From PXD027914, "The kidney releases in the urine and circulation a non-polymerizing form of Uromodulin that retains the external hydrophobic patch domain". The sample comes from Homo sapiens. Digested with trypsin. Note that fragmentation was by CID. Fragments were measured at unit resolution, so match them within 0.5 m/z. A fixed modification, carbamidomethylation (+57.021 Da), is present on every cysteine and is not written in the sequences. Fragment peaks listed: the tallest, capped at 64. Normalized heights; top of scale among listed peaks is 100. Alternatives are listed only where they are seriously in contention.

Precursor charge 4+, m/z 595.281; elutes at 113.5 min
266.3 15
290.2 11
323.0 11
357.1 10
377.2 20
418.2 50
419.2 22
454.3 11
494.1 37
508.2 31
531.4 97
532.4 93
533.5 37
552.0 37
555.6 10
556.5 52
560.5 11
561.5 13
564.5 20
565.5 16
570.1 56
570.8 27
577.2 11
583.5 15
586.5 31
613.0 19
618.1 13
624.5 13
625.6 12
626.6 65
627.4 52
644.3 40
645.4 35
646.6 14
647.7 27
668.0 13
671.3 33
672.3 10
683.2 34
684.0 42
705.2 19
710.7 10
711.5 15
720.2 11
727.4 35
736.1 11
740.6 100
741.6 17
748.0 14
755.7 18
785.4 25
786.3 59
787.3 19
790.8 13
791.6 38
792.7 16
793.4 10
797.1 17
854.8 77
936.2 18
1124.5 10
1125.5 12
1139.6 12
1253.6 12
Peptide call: RAHFPLDVQWNDLDYMDSR
Probability correct: 0.99
Other contenders: none
Modified residues: none
Chemical formula: C105H152N30O32S
Protein's organism: Homo sapiens
Precursor neutral mass: 2377.095 Da
Termini: one end was not made by the enzyme
Stretches of unproven order: R1-N11, D17-R19
Fragment ions: 377.2 y3; 494.1 b12^3; 508.2 y4; 570.1 b14^3; 624.5 b15^3; 671.3 y5; 672.3 y5 M+1; 683.2 b11^2; 740.6 b12^2; 786.3 y6; 787.3 y6 M+1; 797.1 b13^2; 854.8 b14^2; 936.2 b15^2